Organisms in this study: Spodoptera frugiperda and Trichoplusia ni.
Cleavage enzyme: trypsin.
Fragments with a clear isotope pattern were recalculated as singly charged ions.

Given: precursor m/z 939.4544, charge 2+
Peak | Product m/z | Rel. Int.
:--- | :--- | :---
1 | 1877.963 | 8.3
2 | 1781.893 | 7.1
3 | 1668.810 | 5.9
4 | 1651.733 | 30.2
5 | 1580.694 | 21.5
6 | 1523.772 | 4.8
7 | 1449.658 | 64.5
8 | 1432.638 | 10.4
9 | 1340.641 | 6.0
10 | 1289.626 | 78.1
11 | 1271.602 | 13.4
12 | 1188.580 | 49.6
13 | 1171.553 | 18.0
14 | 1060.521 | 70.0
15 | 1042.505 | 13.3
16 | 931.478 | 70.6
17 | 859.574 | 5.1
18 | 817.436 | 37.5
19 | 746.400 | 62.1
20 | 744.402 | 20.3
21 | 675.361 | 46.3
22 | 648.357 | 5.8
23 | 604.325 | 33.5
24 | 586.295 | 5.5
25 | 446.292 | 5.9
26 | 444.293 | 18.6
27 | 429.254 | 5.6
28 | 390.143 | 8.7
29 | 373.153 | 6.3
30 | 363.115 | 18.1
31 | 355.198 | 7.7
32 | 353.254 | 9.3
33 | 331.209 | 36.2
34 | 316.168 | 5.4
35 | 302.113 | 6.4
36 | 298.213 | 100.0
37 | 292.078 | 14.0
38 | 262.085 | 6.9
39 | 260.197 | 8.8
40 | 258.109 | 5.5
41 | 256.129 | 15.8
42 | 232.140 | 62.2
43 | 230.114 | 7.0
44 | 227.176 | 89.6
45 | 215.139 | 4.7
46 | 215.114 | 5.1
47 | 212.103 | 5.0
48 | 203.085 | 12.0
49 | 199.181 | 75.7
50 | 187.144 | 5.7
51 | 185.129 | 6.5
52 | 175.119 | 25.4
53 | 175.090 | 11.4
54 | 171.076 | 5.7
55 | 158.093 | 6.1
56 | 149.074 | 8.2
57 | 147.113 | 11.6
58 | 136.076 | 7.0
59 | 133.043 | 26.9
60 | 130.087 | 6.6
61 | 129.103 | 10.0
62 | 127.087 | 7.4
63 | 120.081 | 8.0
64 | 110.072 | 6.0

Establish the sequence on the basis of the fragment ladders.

The uncharged mass of the precursor at m/z 939.4544 (2+) is 1876.894 Da.

For the y series, read from the C-terminus and start from water plus a proton (19.018):
y1 175.119: +156.101 = R
y2 232.140: +57.021 = G
y3 331.209: +99.069 = V
y4 444.293: +113.084 = L/I
y5 604.325: +160.032 = C(+57.02)
y6 675.361: +71.036 = A
y7 746.400: +71.039 = A
y8 817.436: +71.036 = A
y9 931.478: +114.042 = N
y10 1060.521: +129.043 = E
y11 1188.580: +128.059 = Q
y12 1289.626: +101.046 = T
y13 1449.658: +160.032 = C(+57.02)
y14 1580.694: +131.036 = M
y15 1651.733: +71.039 = A
Step from the final y ion to the whole peptide (MH+): 226.17 = a mass that would fit L/I + L/I

b ions read from the N-terminal end; the starting point is a proton (1.007):
b2 227.176: +226.169 = a mass that would fit L/I + L/I
b3 298.213: +71.037 = A
b4 429.254: +131.041 = M

Sequence with mass gaps: [gap 226.169]AMC[Carbamidomethyl]TQENAAAC[Carbamidomethyl]LVGR. Each L may be isoleucine.

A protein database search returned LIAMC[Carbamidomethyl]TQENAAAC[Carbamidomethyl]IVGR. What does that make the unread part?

The gap of 226.169 is LI, calculated 226.168.
Calculated mass 1876.896 Da; observed 1876.894 Da.

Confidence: firm, 99%
Matched peaks: {"imm. C(cam)": 133.043, "y1-NH3": 158.093, "int. AM-CO": 175.090, "y1": 175.119, "int. IA": 185.129, "a2": 199.181, "int. AM": 203.085, "int. TQ-H2O": 212.103, "y2-NH3": 215.114, "b2": 227.176, "int. TQ": 230.114, "y2": 232.140, "int. QE": 258.109, "int. C[Carbamidomethyl]T": 262.085, "int. MC[Carbamidomethyl]": 292.078, "b3": 298.213, "int. IAM": 316.168, "y3": 331.209, "int. AMC[Carbamidomethyl]": 363.115, "int. C[Carbamidomethyl]TQ": 390.143, "b4": 429.254, "y4": 444.293, "y5": 604.325, "y6": 675.361, "y7": 746.400, "y8": 817.436, "y9": 931.478, "y10-H2O": 1042.505, "y10": 1060.521, "y11-NH3": 1171.553, "y11": 1188.580, "y12": 1289.626, "y13-NH3": 1432.638, "y13": 1449.658, "y14": 1580.694, "y15": 1651.733}